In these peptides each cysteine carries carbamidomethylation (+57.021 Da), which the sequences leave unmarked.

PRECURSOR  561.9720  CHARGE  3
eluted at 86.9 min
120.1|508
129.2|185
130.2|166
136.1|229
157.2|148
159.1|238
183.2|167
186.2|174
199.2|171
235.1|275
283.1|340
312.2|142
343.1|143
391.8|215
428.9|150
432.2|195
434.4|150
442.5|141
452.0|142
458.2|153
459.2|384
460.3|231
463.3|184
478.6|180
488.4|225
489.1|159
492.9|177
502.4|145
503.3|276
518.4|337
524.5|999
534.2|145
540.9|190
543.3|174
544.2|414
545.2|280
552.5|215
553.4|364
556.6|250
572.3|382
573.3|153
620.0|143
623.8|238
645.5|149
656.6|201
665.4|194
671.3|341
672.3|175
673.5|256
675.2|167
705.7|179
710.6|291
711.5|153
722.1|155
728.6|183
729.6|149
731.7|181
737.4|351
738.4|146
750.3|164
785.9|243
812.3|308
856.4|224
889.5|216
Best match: LPQVAM[+15.9949]ATGQVLFHR
Match confidence: high, 99%
PTMs: oxidation on M6
Calculated mass: 1682.8926 Da
Share of listed intensity explained: 31%
Backbone bonds with an ion: 9 of 14
Source protein: Cyclin-L1 (Ccnl1, Q52KE7)
Residues: 105-119
Protein's organism: Mus musculus
Observed mass: 1682.894 Da
Order not fixed by the main ion series: A5-T8, G9-Q10, H14-R15
Identified fragments: y2 +HR (312.2); y3 +F (459.2); y4 +L (572.3); y5 +V (671.3); y7 +GQ (856.4); y7²⁺ (428.9); y11²⁺ (623.8); y12²⁺ +V (673.5); y13²⁺ +Q (737.4); y14²⁺ +P (785.9); y14³⁺ (524.5); Imm-F (120.1); y4 M+1 (573.3); y5 M+1 (672.3)

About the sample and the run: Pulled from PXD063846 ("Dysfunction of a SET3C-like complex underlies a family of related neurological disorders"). Taxon: Mus musculus. For digestion, trypsin was used. The fragmentation method was HCD. Expect fragment mass errors of up to 0.5 m/z.